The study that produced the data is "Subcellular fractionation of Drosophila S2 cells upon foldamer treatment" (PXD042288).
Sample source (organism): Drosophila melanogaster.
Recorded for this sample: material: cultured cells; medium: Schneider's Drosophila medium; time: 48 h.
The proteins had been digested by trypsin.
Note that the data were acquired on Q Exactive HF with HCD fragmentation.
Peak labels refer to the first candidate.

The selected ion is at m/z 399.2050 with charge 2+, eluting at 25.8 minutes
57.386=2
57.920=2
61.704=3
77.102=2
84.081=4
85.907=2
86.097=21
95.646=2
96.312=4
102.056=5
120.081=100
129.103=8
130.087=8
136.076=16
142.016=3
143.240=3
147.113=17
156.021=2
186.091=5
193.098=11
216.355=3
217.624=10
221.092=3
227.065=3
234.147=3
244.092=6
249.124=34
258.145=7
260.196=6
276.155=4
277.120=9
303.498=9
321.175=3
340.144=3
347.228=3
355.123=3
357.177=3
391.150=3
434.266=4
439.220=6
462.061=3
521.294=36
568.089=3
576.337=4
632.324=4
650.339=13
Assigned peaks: 120.081 = imm. F, 521.294 = y5, 249.124 = a2, 86.097 = imm. L/I, 147.113 = y1, 650.339 = y6, 277.120 = b2, 129.103 = y1-H2O, 130.087 = y1-NH3, 260.196 = y2, 102.056 = imm. E, 632.324 = y6-H2O, 84.081 = imm. K-NH3, 434.266 = y4, 347.228 = y3, 391.150 = int(ESSS)
Hits: {"FESSSIK": "almost certain, 99%"}
Modifications: none
Monoisotopic mass: 796.3967 Da
Intensity explained: 67%
Backbone bonds with an ion: 6 of 6
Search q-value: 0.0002
Neutral mass: 796.395 Da
Order taken from the database: none